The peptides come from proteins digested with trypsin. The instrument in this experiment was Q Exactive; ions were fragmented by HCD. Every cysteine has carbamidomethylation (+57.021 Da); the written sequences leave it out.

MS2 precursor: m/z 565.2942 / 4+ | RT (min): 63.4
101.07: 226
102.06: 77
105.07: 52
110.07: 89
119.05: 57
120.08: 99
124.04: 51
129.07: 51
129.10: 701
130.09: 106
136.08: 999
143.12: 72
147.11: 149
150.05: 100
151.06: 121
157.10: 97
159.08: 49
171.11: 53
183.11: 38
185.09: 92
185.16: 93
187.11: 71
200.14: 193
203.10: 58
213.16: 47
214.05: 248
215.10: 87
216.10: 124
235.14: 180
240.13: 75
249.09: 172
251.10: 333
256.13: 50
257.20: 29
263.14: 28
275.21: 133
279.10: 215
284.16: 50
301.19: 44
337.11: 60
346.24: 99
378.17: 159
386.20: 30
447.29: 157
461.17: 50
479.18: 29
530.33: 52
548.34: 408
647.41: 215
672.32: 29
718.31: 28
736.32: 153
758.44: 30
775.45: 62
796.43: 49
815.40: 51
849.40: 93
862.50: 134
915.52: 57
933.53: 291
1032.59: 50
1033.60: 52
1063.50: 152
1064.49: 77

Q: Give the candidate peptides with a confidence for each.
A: TM(+15.99)TEKEIVDYVASQVTTAKK
Match probability: 99%
Close rivals: -

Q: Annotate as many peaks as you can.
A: immonium Y = 136.08, y1-H2O = 129.10, y5 = 548.34, int(DY-CO) = 251.10, y9 = 933.53, immonium Q = 101.07, int(DY) = 279.10, y6 = 647.41, int(AK) = 200.14, int(YV-CO) = 235.14, b2 = 249.09, int(VDY) = 378.17, y4 = 447.29, b6 = 736.32, b9 = 1063.50, y1 = 147.11, y8 = 862.50, y2 = 275.21, int(SQ) = 216.10, y1-NH3 = 130.09, y3 = 346.24, b7 = 849.40, int(IV-CO) = 185.16, b2-CH4SO = 185.09, int(VD) = 215.10, immonium E = 102.06, int(VA-CO) = 143.12, int(VD-CO) = 187.11, int(TT) = 203.10, y9-H2O = 915.52, int(VA) = 171.11, y10+i = 1033.60, y5-H2O = 530.33, y10 = 1032.59, b4-H2O = 461.17, int(AS) = 159.08, int(IV) = 213.16, int(TAK) = 301.19, int(VASQ) = 386.20, y7-NH3 = 758.44, b6-CH4SO = 672.32, b4 = 479.18, y2-H2O = 257.20, int(YV) = 263.14, b6-H2O = 718.31

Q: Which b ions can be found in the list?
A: b2, b4, b6, b7 and b9.

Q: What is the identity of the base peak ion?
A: Peak at m/z 136.08, assigned immonium Y: the immonium ion of tyrosine.

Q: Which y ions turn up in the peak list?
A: y1, y2, y3, y4, y5, y6, y8, y9 and y10.

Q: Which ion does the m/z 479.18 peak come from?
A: The peak at m/z 479.18 is the ion b4, which here means the first 4 residues (TMTE), charge 1+.